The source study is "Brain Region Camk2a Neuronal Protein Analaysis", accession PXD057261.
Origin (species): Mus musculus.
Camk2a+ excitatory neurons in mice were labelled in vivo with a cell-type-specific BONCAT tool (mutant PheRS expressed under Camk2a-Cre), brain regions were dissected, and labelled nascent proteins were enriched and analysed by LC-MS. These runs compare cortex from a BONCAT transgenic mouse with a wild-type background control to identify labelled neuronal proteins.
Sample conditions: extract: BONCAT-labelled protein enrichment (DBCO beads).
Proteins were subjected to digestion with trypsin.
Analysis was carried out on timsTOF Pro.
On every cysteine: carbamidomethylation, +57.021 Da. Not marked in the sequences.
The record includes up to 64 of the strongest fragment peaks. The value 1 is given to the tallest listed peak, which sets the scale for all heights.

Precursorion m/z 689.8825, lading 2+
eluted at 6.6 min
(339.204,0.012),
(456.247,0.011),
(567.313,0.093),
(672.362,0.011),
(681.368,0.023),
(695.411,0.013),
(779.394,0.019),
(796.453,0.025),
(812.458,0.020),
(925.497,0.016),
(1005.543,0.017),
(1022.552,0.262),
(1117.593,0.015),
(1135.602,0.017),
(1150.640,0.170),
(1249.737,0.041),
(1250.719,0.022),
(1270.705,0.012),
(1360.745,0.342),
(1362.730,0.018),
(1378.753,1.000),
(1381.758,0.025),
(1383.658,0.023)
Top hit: EVKPETKPPEPK, 99%
Calculated monoisotopic mass: 1377.7504 Da
Error: +0.0 ppm
Bonds covered: 8 of 11
Protein match: Gamma-aminobutyric acid receptor subunit alpha-1 (Gabra1, P62812)
Protein positions: 398-409
Measured neutral mass: 1377.750 Da
Annotation:
(339.204,0.012) b3-H2O,
(456.247,0.011) internal KPET,
(567.313,0.093) y5,
(672.362,0.011) ?,
(681.368,0.023) precursor-NH3²⁺,
(695.411,0.013) y6,
(779.394,0.019) ?,
(796.453,0.025) y7,
(812.458,0.020) b7,
(925.497,0.016) y8,
(1005.543,0.017) y9-NH3,
(1022.552,0.262) y9,
(1117.593,0.015) b10-H2O,
(1135.602,0.017) b10,
(1150.640,0.170) y10,
(1249.737,0.041) y11,
(1250.719,0.022) ?,
(1270.705,0.012) ?,
(1360.745,0.342) ?,
(1362.730,0.018) ?,
(1378.753,1.000) precursor,
(1381.758,0.025) ?,
(1383.658,0.023) ?